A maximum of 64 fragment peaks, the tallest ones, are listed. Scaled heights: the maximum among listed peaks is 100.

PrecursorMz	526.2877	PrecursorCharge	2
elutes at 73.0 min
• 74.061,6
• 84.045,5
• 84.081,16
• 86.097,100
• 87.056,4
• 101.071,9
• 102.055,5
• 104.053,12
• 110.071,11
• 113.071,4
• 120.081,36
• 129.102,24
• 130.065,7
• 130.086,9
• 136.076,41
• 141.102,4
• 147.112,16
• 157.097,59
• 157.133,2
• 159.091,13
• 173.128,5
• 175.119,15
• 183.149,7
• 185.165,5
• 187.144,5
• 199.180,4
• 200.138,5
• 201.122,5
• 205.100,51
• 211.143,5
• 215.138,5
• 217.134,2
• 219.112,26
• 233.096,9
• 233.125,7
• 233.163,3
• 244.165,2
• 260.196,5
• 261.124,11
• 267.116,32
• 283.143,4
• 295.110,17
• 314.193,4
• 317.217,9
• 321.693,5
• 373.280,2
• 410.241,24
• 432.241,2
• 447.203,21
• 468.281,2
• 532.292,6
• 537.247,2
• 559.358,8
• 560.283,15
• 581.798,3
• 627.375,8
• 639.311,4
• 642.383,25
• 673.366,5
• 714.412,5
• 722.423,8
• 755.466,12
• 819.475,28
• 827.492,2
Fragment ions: 147.11 [y1 +K], 260.20 [y2 +I], 373.28 [y3 +I], 559.36 [y4 +W], 722.42 [y5 +Y], 819.48 [y6 +P], 410.24 [y6 2+], 233.10 [b2 +TM], 129.10 [y1-H2O], 130.09 [y1-NH3], 74.06 [a1], 205.10 [a2], 261.12 [int PY], 447.20 [int PYW], 560.28 [int PYWI], 673.37 [int PYWII], 84.08 [immonium K-NH3], 86.10 [immonium L/I], 104.05 [immonium M], 136.08 [immonium Y], 159.09 [immonium W]
Candidate: TMPYWIIK
Confidence in the match: 99%
Molecular formula: C52H78N10O11S
Matched intensity: 52%
From protein: Cysteine proteinase CG12163 (100123649, A0A7M7G8P9)
Protein's organism: Nasonia vitripennis
Precursor neutral mass: 1050.561 Da
Stretches of unproven order: T1-M2
Likely also present: YMLPLDGLK, 2+, precursor 525.29. Ions: 295.11 [b2], 317.22 [y3], 432.24 [y4], 642.38 [y6], 755.47 [y7]

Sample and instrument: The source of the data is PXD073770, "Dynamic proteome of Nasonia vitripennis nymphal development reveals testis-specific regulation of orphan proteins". The origin of the sample is Nasonia vitripennis. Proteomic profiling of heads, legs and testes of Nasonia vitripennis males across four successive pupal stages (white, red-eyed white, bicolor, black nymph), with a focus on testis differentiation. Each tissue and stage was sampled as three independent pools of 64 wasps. Proteolysis was carried out with trypsin. Instrument of acquisition: Q Exactive HF.